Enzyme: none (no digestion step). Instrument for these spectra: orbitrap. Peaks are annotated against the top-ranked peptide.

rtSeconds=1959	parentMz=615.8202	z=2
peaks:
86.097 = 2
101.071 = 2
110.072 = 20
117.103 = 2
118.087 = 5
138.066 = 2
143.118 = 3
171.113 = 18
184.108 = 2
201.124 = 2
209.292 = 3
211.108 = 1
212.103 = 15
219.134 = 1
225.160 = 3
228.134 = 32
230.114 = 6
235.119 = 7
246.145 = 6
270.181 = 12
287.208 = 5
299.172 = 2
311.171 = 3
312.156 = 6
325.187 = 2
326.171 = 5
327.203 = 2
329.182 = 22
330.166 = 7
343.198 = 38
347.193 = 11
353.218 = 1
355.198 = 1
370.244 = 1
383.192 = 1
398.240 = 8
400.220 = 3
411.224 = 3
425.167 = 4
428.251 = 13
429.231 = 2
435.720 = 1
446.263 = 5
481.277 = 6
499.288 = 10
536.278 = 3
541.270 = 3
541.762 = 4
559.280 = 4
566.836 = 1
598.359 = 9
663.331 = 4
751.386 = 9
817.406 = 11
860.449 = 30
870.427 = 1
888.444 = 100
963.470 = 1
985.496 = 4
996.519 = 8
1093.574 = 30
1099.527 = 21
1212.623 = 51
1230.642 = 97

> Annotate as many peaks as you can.
86.10 [immonium L/I] | 101.07 [immonium Q] | 110.07 [immonium H] | 212.10 [int. GPG] | 228.13 [y2-H2O] | 235.12 [b2] | 246.15 [y2] | 325.19 [y3-H2O] | 326.17 [y3-NH3] | 343.20 [y3] | 435.72 [b9-H2O^2+] | 541.27 [b11-H2O^2+] | 541.76 [b11-NH3^2+] | 663.33 [b6] | 817.41 [b8] | 860.45 [a9] | 870.43 [b9-H2O] | 888.44 [b9] | 985.50 [b10] | 996.52 [y10] | 1093.57 [y11]

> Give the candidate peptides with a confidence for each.
- HPRQSGPGAPNL - 0.99